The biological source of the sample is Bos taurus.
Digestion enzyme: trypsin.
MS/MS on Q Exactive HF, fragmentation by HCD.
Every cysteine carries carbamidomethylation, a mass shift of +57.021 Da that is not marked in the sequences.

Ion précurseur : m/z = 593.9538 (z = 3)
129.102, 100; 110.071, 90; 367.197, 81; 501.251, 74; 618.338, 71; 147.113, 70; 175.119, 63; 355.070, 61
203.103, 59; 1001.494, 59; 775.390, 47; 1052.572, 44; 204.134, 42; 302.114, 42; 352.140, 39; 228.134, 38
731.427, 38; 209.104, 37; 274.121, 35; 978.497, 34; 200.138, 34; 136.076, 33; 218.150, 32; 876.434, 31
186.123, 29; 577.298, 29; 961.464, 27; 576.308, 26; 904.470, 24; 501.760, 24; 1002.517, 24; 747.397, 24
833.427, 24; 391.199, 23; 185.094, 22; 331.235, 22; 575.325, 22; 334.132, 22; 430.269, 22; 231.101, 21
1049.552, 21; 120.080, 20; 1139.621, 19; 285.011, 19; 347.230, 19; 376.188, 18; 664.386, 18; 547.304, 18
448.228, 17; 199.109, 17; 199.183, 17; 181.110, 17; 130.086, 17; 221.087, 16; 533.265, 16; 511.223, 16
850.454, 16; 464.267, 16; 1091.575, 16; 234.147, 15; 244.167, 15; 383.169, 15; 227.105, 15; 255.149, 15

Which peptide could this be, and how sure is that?
* TESEGHSPSHLAVLCR (0.99)

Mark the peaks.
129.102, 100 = unknown; 110.071, 90 = imm(H); 367.197, 81 = unknown; 501.251, 74 = unknown; 618.338, 71 = y5; 147.113, 70 = unknown; 175.119, 63 = y1; 355.070, 61 = unknown
203.103, 59 = a2; 1001.494, 59 = unknown; 775.390, 47 = y14(2+); 1052.572, 44 = y9; 204.134, 42 = unknown; 302.114, 42 = unknown; 352.140, 39 = unknown; 228.134, 38 = unknown
731.427, 38 = y6; 209.104, 37 = unknown; 274.121, 35 = unknown; 978.497, 34 = unknown; 200.138, 34 = unknown; 136.076, 33 = unknown; 218.150, 32 = unknown; 876.434, 31 = unknown
186.123, 29 = unknown; 577.298, 29 = unknown; 961.464, 27 = unknown; 576.308, 26 = unknown; 904.470, 24 = unknown; 501.760, 24 = unknown; 1002.517, 24 = unknown; 747.397, 24 = unknown
833.427, 24 = unknown; 391.199, 23 = unknown; 185.094, 22 = unknown; 331.235, 22 = unknown; 575.325, 22 = unknown; 334.132, 22 = unknown; 430.269, 22 = unknown; 231.101, 21 = b2
1049.552, 21 = unknown; 120.080, 20 = unknown; 1139.621, 19 = y10; 285.011, 19 = unknown; 347.230, 19 = unknown; 376.188, 18 = unknown; 664.386, 18 = unknown; 547.304, 18 = y4
448.228, 17 = y3; 199.109, 17 = unknown; 199.183, 17 = unknown; 181.110, 17 = unknown; 130.086, 17 = unknown; 221.087, 16 = unknown; 533.265, 16 = unknown; 511.223, 16 = unknown
850.454, 16 = unknown; 464.267, 16 = unknown; 1091.575, 16 = unknown; 234.147, 15 = unknown; 244.167, 15 = unknown; 383.169, 15 = unknown; 227.105, 15 = unknown; 255.149, 15 = unknown

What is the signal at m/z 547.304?
m/z 547.304 = y4; the last 4 residues (VLCR), charge 1+.

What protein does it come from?
Peroxisomal carnitine O-octanoyltransferase (CROT, O19094), residues 182 to 197.

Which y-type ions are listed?
y1, y3, y4, y5, y6, y9, y10 and y14.

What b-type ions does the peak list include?
b2.